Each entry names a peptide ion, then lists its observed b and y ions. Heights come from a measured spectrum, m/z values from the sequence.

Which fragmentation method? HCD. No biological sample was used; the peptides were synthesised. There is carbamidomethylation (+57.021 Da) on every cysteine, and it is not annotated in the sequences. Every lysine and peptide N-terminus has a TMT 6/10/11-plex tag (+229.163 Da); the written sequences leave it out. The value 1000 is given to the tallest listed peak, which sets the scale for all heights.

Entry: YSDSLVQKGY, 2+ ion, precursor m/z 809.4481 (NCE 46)
393.2336 [310] [b1]
480.2656 [140] [b2]
595.2925 [1000] [b3]
682.3245 [650] [b4]
724.4191 [80] [y4]
795.4086 [280] [b5]
823.4875 [40] [y5]
894.4770 [80] [b6]
1022.5356 [20] [b7]

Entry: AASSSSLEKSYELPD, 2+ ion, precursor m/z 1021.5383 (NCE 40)
231.0975 [720] [y2]
301.2073 [910] [b1]
344.1816 [30] [y3]
372.2444 [580] [b2]
459.2765 [390] [b3]
546.3085 [290] [b4]
633.3405 [260] [b5]
660.3822 [540] [b9 2+]
703.8982 [710] [b10 2+]
720.3726 [540] [b6]
785.4299 [500] [b11 2+]
833.4566 [350] [b7]
849.9512 [1000] [b12 2+]
906.4932 [140] [b13 2+]
962.4992 [540] [b8]
1209.6200 [40] [y8]
1319.7571 [40] [b9]

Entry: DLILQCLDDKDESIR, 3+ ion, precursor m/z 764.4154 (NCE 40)
175.1190 [590] [y1]
288.2030 [80] [y2]
345.1971 [950] [b1]
375.2350 [300] [y3]
458.2812 [990] [b2]
488.7849 [340] [y6 2+]
504.2776 [720] [y4]
546.2983 [270] [y7 2+]
571.3653 [1000] [b3]
603.8118 [30] [y8 2+]
619.3046 [80] [y5]
660.3538 [30] [y9 2+]
684.4493 [420] [b4]
740.3692 [40] [y10 2+]
804.3984 [90] [y11 2+]
812.5079 [200] [b5]
836.9708 [10] [b10 2+]
860.9405 [60] [y12 2+]
894.4843 [70] [b11 2+]
917.4825 [60] [y13 2+]
959.0056 [20] [b12 2+]
972.5386 [60] [b6]
974.0245 [30] [y14 2+]
976.5625 [80] [y6]
1002.5216 [20] [b13 2+]
1059.0637 [40] [b14 2+]
1085.6227 [20] [b7]
1091.5895 [60] [y7]
1200.6495 [50] [b8]
1206.6163 [40] [y8]
1315.6765 [40] [b9]
1319.7004 [30] [y9]
1479.7311 [30] [y10]
1607.7897 [20] [y11]
1720.8737 [20] [y12]

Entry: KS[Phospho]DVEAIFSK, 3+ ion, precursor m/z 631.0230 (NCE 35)
294.2177 [110] [b1 2+]
305.6917 [30] [y3 2+]
376.2757 [590] [y1]
377.7169 [170] [b2 2+]
435.2303 [880] [b3 2+]
463.3078 [530] [y2]
484.7646 [290] [b4 2+]
549.2858 [800] [b5 2+]
584.8044 [560] [b6 2+]
610.3762 [1000] [y3]
641.3464 [340] [b7 2+]
714.8806 [100] [b8 2+]
723.4603 [290] [y4]
794.4974 [330] [y5]
923.5400 [200] [y6]
1022.6083 [250] [y7]
1137.6353 [80] [y8]

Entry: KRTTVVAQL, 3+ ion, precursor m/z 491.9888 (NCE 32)
132.1019 [310] [y1]
260.1605 [60] [y2]
331.1976 [12] [y3]
372.2682 [24] [b2 2+]
473.3159 [48] [b4 2+]
522.8502 [322] [b5 2+]
572.3843 [714] [b6 2+]
607.9029 [1000] [b7 2+]
671.9322 [381] [b8 2+]

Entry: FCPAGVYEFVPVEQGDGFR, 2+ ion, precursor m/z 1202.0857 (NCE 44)
175.1190 [490] [y1]
322.1874 [50] [y2]
377.2386 [660] [b1]
379.2088 [1000] [y3]
494.2358 [60] [y4]
537.2693 [570] [b2]
551.2573 [70] [y5]
634.3220 [60] [b3]
679.3158 [120] [y6]
705.3591 [190] [b4]
762.3806 [410] [b5]
808.3584 [40] [y7]
861.4490 [240] [b6]
1004.4796 [180] [y9]
1024.5123 [120] [b7]
1103.5480 [50] [y10]
1153.5549 [160] [b8]
1250.6165 [50] [y11]
1300.6234 [40] [b9]
1379.6591 [20] [y12]
1542.7223 [20] [y13]
1866.9021 [20] [y17]